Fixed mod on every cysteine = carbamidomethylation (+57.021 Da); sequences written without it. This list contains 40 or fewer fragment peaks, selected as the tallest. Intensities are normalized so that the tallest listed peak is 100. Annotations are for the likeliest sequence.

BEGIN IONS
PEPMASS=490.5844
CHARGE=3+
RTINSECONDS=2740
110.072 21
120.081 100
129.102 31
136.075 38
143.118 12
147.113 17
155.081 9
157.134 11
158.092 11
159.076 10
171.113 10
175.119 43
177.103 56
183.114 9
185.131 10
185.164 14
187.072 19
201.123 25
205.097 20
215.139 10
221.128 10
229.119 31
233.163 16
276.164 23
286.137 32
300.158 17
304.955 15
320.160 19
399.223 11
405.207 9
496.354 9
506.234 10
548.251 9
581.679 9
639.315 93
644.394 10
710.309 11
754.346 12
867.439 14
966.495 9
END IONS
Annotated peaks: 175.12 [y1], 276.16 [y2], 405.21 [y3], 639.32 [y5], 320.16 [y5++], 754.35 [y6], 867.44 [y7], 966.50 [y8], 205.10 [b2], 158.09 [y1-NH3], 177.10 [a2], 143.12 [internal AV-CO], 159.08 [internal DA-CO], 171.11 [internal AV], 187.07 [internal DA], 201.12 [internal ID-CO], 229.12 [internal ID], 286.14 [internal DAV], 399.22 [internal IDAV], 110.07 [H immonium], 120.08 [F immonium]
Possible sequences:
* GFIDAVIDPHETR (near certain, 99%)
PTMs: none
Molecular formula: C65H100N18O21
Share of listed intensity explained: 69%
Bond coverage: 8 of 12
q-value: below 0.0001
Taxon: Mycobacterium tuberculosis
Order not fixed by the main ion series: G1-F2, I3-A5, P9-H10

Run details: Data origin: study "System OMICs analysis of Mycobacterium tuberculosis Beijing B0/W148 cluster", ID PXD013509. The specimen is from Mycobacterium tuberculosis. Cells grown statically in Middlebrook 7H9 with OADC, bead-beating lysis, SDS/DTT, 1D SDS-PAGE, in-gel trypsin digestion (fractionated or total load), C18 cleanup; nano-LC C18 with Q Exactive HF, data-dependent top-25 HCD. Recorded for this sample: material: cells; medium: Middlebrook 7H9 with OADC; extract: whole-cell lysate, in-gel trypsin digest. enzyme=trypsin.